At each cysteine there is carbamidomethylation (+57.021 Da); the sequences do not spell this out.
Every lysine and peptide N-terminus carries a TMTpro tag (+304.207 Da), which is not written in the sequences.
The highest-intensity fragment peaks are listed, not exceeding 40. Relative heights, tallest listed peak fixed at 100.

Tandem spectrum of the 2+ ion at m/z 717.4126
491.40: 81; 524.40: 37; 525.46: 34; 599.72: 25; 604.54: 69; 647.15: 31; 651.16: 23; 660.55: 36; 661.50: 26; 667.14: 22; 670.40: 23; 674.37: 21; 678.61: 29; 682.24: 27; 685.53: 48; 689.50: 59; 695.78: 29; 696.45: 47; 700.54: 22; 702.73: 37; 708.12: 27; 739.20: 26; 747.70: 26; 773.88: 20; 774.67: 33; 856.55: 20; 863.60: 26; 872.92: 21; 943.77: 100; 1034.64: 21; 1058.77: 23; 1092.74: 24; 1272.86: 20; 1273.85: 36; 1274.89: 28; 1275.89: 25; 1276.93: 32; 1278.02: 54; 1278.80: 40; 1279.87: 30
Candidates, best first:
* ADIGLPYPQR: 98%
PTMs: only the fixed ones
Molecular formula: C59[13C]7H105N15[15N]2O18
Calculated monoisotopic mass: 1432.7999 Da
Bonds covered: 6 of 9
Source protein: ZZ-type zinc finger-containing protein 3 (ZZZ3, Q8IYH5)
Residues: 549-558
Precursor neutral mass: 1432.811 Da
Stretches of unproven order: P6-Y7, P8-R10
Annotated peaks:
| m/z | ion |
|---|---|
| 491.40 | b(2) |
| 604.54 | b(3) |
| 660.55 | y(5) |
| 661.50 | b(4) |
| 774.67 | b(5) |
| 943.77 | y(8) |
| 1034.64 | b(7) |
| 1058.77 | y(9) |

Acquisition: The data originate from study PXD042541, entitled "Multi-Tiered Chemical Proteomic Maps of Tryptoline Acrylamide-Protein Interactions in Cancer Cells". Taxonomy: Homo sapiens. The sample: strain: Ramos; material: cells. Digestion: trypsin. Fragmentation was done with CID. Fragment m/z values are accurate only to about 0.5.